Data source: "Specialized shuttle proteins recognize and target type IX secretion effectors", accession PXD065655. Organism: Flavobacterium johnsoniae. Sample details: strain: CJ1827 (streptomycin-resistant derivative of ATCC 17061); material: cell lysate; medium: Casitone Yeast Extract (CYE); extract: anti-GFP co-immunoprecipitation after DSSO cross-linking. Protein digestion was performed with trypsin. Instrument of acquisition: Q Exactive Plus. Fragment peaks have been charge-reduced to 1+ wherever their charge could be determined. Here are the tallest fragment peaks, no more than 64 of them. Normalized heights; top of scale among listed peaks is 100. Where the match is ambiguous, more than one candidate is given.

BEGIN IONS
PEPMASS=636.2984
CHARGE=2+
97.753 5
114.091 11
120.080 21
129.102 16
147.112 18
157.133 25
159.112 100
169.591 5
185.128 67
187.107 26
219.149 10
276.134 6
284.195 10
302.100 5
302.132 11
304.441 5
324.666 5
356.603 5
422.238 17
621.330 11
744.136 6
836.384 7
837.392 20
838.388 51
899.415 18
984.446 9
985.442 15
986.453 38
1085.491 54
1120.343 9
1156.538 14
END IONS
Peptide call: SVDADYAQFQK
Estimated probability: 0.99
Mods: none
Elemental formula: C56H82N14O20
Mass error: -0.6 ppm
Intensity explained: 48%
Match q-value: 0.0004
Observed mass: 1270.582 Da
Residues whose order the peaks leave open: S1-V2, D5-Y6, A7-Q8, F9-Q10
Peak annotations:
imm(F) 120.08
y1-H2O 129.10
y1 147.11
a2 159.11
b2 187.11
int. QF 276.13
b3 302.13
y3 422.24
y5 621.33
y7 899.42
y9 1085.49